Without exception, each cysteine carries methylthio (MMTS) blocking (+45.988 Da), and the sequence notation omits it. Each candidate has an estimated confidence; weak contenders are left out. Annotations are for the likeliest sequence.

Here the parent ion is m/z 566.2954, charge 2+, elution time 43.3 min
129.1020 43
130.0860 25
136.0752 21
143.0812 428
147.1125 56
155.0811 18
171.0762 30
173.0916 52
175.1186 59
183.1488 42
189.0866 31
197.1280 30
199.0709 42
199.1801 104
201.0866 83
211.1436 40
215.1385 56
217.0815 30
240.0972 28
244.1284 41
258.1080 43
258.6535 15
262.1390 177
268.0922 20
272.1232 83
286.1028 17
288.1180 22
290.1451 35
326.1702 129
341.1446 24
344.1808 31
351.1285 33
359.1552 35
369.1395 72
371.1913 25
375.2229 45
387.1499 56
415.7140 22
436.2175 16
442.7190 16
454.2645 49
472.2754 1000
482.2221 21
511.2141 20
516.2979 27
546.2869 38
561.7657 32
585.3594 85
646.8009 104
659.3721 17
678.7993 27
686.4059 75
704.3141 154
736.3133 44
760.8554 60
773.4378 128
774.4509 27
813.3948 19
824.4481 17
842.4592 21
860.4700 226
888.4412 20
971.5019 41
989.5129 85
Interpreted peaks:
472.2754 y4
143.0812 b2
860.4700 y8
262.1390 y2
326.1702 int(PLD)
773.4378 y7
989.5129 y9
585.3594 y5
272.1232 b3
201.0866 int(AE)
686.4059 y6
215.1385 int(TI)
147.1125 y1
173.0916 int(AE-CO)
454.2645 y4-H2O
375.2229 y3
129.1020 y1-H2O
199.0709 int(ES-H2O)
183.1488 int(IP-CO)
971.5019 y9-H2O
244.1284 a3
211.1436 int(IP)
359.1552 b4
189.0866 int(ST)
217.0815 int(ES)
171.0762 int(ST-H2O)
197.1280 int(TI-H2O)
130.0860 y1-NH3
341.1446 b4-H2O
288.1180 int(AES)
842.4592 y8-H2O
Ranking: {"AAESSTIPLDK": 0.99}
PTMs: none
Elemental formula: C48H82N12O19
Precursor error: -5.0 ppm
Cleavages seen: 9 of 10
Order not fixed by the main ion series: none

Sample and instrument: The sample is from Marchantia polymorpha. Peptides were produced with trypsin as the protease. Recorded with HCD fragmentation (instrument: Orbitrap Exploris 480).